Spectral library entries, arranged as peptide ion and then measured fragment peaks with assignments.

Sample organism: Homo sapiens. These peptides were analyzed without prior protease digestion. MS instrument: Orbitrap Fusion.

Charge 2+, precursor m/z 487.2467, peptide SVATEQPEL
```text
• x=84.044 | height=9 | label=immonium E-H2O
• x=84.081 | height=7
• x=86.096 | height=60 | label=immonium L/I
• x=90.055 | height=5
• x=101.071 | height=5 | label=immonium Q
• x=102.055 | height=7 | label=immonium E
• x=120.080 | height=3
• x=129.066 | height=3
• x=129.102 | height=30
• x=132.102 | height=18 | label=y1
• x=157.134 | height=41
• x=159.113 | height=43 | label=a2
• x=173.092 | height=3
• x=173.479 | height=5
• x=173.488 | height=3
• x=185.128 | height=20
• x=187.108 | height=22 | label=b2
• x=199.108 | height=12
• x=200.103 | height=3
• x=201.087 | height=3
• x=218.114 | height=5
• x=227.103 | height=22
• x=231.099 | height=3
• x=240.098 | height=4
• x=243.134 | height=7 | label=y2-H2O
• x=258.109 | height=3
• x=258.145 | height=5 | label=b3
• x=261.145 | height=3 | label=y2
• x=284.124 | height=4
• x=340.187 | height=3 | label=y3-H2O
• x=346.208 | height=14
• x=355.159 | height=3 | label=int EQP
• x=358.198 | height=38 | label=y3
• x=359.156 | height=3 | label=int TEQ
• x=364.099 | height=4
• x=402.691 | height=3
• x=430.195 | height=5 | label=int ATEQ
• x=435.136 | height=9
• x=442.267 | height=3
• x=452.215 | height=3
• x=459.293 | height=5
• x=470.224 | height=9 | label=b5-H2O
• x=478.240 | height=3 | label=precursor-H2O^2
• x=520.226 | height=4
• x=548.222 | height=5
• x=549.350 | height=4
• x=574.319 | height=7
• x=598.283 | height=10 | label=b6-H2O
• x=616.293 | height=22 | label=b6
• x=620.253 | height=5
• x=656.289 | height=4
• x=676.313 | height=4
• x=681.356 | height=5
• x=692.274 | height=5
• x=709.301 | height=49
• x=787.383 | height=21 | label=y7
• x=795.205 | height=3
• x=804.375 | height=8
• x=824.377 | height=5 | label=b8-H2O
• x=842.387 | height=32 | label=b8
• x=876.394 | height=10
• x=893.421 | height=100
• x=973.421 | height=5
• x=973.505 | height=18
```
Confidence in the match: almost certain, 98%

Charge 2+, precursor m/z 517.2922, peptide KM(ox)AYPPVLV
```text
• x=84.044 | height=1
• x=84.081 | height=4 | label=immonium K-NH3
• x=86.097 | height=26 | label=immonium L/I
• x=110.071 | height=2
• x=118.086 | height=2 | label=y1
• x=120.081 | height=2
• x=126.055 | height=4
• x=129.102 | height=7
• x=136.076 | height=1 | label=immonium Y
• x=138.055 | height=4
• x=143.118 | height=7
• x=146.061 | height=1
• x=154.050 | height=1
• x=155.118 | height=1
• x=168.066 | height=1
• x=171.113 | height=3
• x=173.129 | height=6
• x=173.481 | height=2
• x=174.055 | height=1
• x=183.113 | height=1
• x=186.076 | height=1
• x=200.140 | height=5
• x=201.124 | height=3
• x=204.087 | height=6
• x=228.135 | height=1
• x=231.171 | height=8 | label=y2
• x=235.075 | height=2
• x=255.146 | height=1
• x=260.198 | height=1
• x=294.181 | height=1 | label=int PPV
• x=300.192 | height=3
• x=320.125 | height=1
• x=360.160 | height=5
• x=399.261 | height=1
• x=402.712 | height=1
• x=446.241 | height=1 | label=b4-CH4SO
• x=472.336 | height=1
• x=508.793 | height=1
• x=510.239 | height=9 | label=b4
• x=524.346 | height=3 | label=y5
• x=591.313 | height=1
• x=607.292 | height=8 | label=b5
• x=642.441 | height=2
• x=652.404 | height=1
• x=674.359 | height=2
• x=704.343 | height=2 | label=b6
• x=735.359 | height=2
• x=739.416 | height=3 | label=b7-CH4SO
• x=741.451 | height=3
• x=775.417 | height=2 | label=a7
• x=792.473 | height=3
• x=799.458 | height=2
• x=803.412 | height=26 | label=b7
• x=806.475 | height=3
• x=830.504 | height=2
• x=834.449 | height=2
• x=863.511 | height=6
• x=916.497 | height=16 | label=b8
• x=1033.420 | height=6
• x=1033.612 | height=100
• x=1034.552 | height=12
• x=1051.684 | height=1
```
Confidence in the match: highly likely, 95%

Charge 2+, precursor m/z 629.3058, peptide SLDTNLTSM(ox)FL
```text
• x=89.420 | height=5
• x=99.734 | height=7
• x=103.198 | height=7
• x=104.634 | height=7
• x=106.512 | height=7
• x=108.129 | height=9
• x=108.250 | height=8
• x=112.433 | height=8
• x=117.453 | height=10
• x=120.081 | height=58 | label=immonium F
• x=132.102 | height=27 | label=y1
• x=148.428 | height=11
• x=152.253 | height=11
• x=173.129 | height=69 | label=a2
• x=173.484 | height=81
• x=177.465 | height=12
• x=201.124 | height=25 | label=b2
• x=279.171 | height=25 | label=y2
• x=287.416 | height=15
• x=318.406 | height=16
• x=479.967 | height=19
• x=513.239 | height=22 | label=y4
• x=611.794 | height=21
• x=613.129 | height=30
• x=614.289 | height=100 | label=y5
• x=620.305 | height=44 | label=precursor-H2O^2
• x=626.318 | height=31 | label=b6-H2O
• x=644.330 | height=61 | label=b6
• x=727.367 | height=24 | label=y6
• x=979.445 | height=36 | label=b9
```
Confidence in the match: almost certain, 99%

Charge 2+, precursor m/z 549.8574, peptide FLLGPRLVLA
```text
• x=86.094 | height=4
• x=90.055 | height=1 | label=y1
• x=120.081 | height=19 | label=immonium F
• x=203.139 | height=6 | label=y2
• x=233.165 | height=20 | label=a2
• x=237.135 | height=1
• x=261.160 | height=14 | label=b2
• x=294.157 | height=3
• x=311.183 | height=1 | label=int GPR
• x=350.219 | height=1
• x=374.245 | height=3 | label=b3
• x=407.241 | height=2
• x=424.268 | height=2 | label=int LGPR
• x=431.266 | height=1 | label=b4
• x=492.330 | height=1
• x=509.356 | height=1
• x=523.336 | height=1
• x=537.352 | height=2
• x=608.425 | height=5
• x=636.420 | height=6
• x=668.446 | height=9 | label=y6
• x=684.420 | height=3 | label=b6
• x=721.509 | height=3
• x=725.468 | height=28 | label=y7
• x=749.504 | height=5
• x=767.515 | height=1
• x=769.509 | height=3 | label=a7
• x=783.487 | height=2
• x=797.503 | height=5 | label=b7
• x=838.551 | height=59 | label=y8
• x=862.588 | height=1
• x=868.577 | height=10 | label=a8
• x=896.572 | height=33 | label=b8
• x=951.636 | height=4 | label=y9
• x=981.660 | height=4 | label=a9
• x=1009.655 | height=20 | label=b9
• x=1080.696 | height=1
• x=1098.706 | height=100 | label=precursor
```
Confidence in the match: almost certain, 99%

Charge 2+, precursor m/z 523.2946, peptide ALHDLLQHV
```text
• x=84.080 | height=1
• x=86.096 | height=4 | label=immonium L/I
• x=110.071 | height=12 | label=immonium H
• x=129.102 | height=3
• x=157.133 | height=2 | label=a2
• x=169.133 | height=2
• x=233.132 | height=3
• x=253.093 | height=2
• x=255.145 | height=3 | label=y2
• x=261.127 | height=2
• x=322.187 | height=1 | label=b3
• x=343.197 | height=3
• x=348.167 | height=1
• x=366.177 | height=2 | label=y3-NH3
• x=437.214 | height=2 | label=b4
• x=442.266 | height=1
• x=479.261 | height=1 | label=y4-NH3
• x=550.299 | height=2 | label=b5
• x=607.321 | height=2
• x=663.383 | height=1 | label=b6
• x=702.386 | height=2
• x=713.419 | height=2
• x=724.399 | height=3 | label=y6
• x=744.378 | height=1
• x=784.457 | height=3
• x=791.441 | height=2 | label=b7
• x=861.458 | height=10 | label=y7
• x=907.523 | height=1
• x=913.480 | height=1
• x=928.499 | height=2 | label=b8
• x=980.578 | height=2
• x=1027.562 | height=3
• x=1045.580 | height=100 | label=precursor
```
Confidence in the match: almost certain, 99%